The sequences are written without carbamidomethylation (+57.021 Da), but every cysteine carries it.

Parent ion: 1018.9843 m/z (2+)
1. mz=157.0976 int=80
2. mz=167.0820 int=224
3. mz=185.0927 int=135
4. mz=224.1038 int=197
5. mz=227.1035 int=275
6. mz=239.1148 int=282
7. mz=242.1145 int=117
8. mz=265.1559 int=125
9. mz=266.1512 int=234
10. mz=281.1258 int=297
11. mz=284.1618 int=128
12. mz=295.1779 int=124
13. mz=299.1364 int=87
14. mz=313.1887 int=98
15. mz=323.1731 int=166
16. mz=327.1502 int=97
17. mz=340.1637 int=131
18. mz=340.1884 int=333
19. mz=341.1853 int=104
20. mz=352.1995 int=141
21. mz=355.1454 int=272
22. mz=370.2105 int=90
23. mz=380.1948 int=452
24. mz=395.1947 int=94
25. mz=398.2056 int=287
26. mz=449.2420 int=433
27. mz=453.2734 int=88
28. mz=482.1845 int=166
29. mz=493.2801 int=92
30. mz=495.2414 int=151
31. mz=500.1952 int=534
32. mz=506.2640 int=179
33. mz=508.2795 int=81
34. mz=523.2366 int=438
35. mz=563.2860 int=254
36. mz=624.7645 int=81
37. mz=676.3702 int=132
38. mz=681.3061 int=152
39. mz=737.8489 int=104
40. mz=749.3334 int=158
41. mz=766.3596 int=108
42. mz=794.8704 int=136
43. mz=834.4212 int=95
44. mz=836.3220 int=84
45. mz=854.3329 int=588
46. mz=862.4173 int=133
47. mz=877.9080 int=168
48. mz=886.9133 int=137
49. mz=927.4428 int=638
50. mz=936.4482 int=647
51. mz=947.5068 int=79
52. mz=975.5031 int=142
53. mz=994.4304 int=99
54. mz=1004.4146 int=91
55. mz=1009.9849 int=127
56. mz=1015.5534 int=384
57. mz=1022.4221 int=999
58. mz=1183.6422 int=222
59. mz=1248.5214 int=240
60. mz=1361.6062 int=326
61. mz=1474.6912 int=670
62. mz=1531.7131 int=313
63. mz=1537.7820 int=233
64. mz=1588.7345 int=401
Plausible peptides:
1. THTCPPCPAPELLGGPSVF, probability 99%
PTMs: only the fixed ones
Molecular formula: C90H137N23O27S2
Bonds covered: 12 of 18
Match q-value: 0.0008
Residues whose order the peaks leave open: T1-H2, P5-C7, P8-A9, P10-E11, P16-S17
Assignments:
1. mz=157.0976 int=80 = internal-PS-CO
2. mz=167.0820 int=224 = internal-PS-H2O
3. mz=185.0927 int=135 = internal-PS
4. mz=224.1038 int=197 = internal-GPS-H2O
5. mz=227.1035 int=275 = internal-PE
6. mz=239.1148 int=282 = b2+
7. mz=242.1145 int=117 = internal-GPS
8. mz=265.1559 int=125 = y2+
9. mz=266.1512 int=234 = internal-PAP
10. mz=281.1258 int=297 = ?
11. mz=284.1618 int=128 = internal-PSV
12. mz=295.1779 int=124 = ?
13. mz=299.1364 int=87 = internal-GGPS
14. mz=313.1887 int=98 = ?
15. mz=323.1731 int=166 = ?
16. mz=327.1502 int=97 = ?
17. mz=340.1637 int=131 = b3+
18. mz=340.1884 int=333 = internal-PEL
19. mz=341.1853 int=104 = internal-GPSV
20. mz=352.1995 int=141 = ?
21. mz=355.1454 int=272 = internal-CPP
22. mz=370.2105 int=90 = ?
23. mz=380.1948 int=452 = ?
24. mz=395.1947 int=94 = internal-PAPE
25. mz=398.2056 int=287 = ?
26. mz=449.2420 int=433 = y4+
27. mz=453.2734 int=88 = internal-PELL
28. mz=482.1845 int=166 = b4-H2O+
29. mz=493.2801 int=92 = ?
30. mz=495.2414 int=151 = ?
31. mz=500.1952 int=534 = b4+
32. mz=506.2640 int=179 = y5+
33. mz=508.2795 int=81 = internal-PAPEL
34. mz=523.2366 int=438 = internal-PPCPA
35. mz=563.2860 int=254 = y6+
36. mz=624.7645 int=81 = b11++
37. mz=676.3702 int=132 = y7+
38. mz=681.3061 int=152 = b12++
39. mz=737.8489 int=104 = b13++
40. mz=749.3334 int=158 = ?
41. mz=766.3596 int=108 = b14++
42. mz=794.8704 int=136 = b15++
43. mz=834.4212 int=95 = ?
44. mz=836.3220 int=84 = b7-H2O+
45. mz=854.3329 int=588 = b7+
46. mz=862.4173 int=133 = ?
47. mz=877.9080 int=168 = b17-H2O++
48. mz=886.9133 int=137 = b17++
49. mz=927.4428 int=638 = b18-H2O++
50. mz=936.4482 int=647 = b18++
51. mz=947.5068 int=79 = ?
52. mz=975.5031 int=142 = ?
53. mz=994.4304 int=99 = a9+
54. mz=1004.4146 int=91 = b9-H2O+
55. mz=1009.9849 int=127 = p-H2O++
56. mz=1015.5534 int=384 = y10+
57. mz=1022.4221 int=999 = b9+
58. mz=1183.6422 int=222 = y12+
59. mz=1248.5214 int=240 = b11+
60. mz=1361.6062 int=326 = b12+
61. mz=1474.6912 int=670 = b13+
62. mz=1531.7131 int=313 = b14+
63. mz=1537.7820 int=233 = y15+
64. mz=1588.7345 int=401 = b15+

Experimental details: The sample material stems from Homo sapiens. Enzyme: trypsin. Fragmentation was carried out by HCD, with Orbitrap Fusion Lumos as the instrument.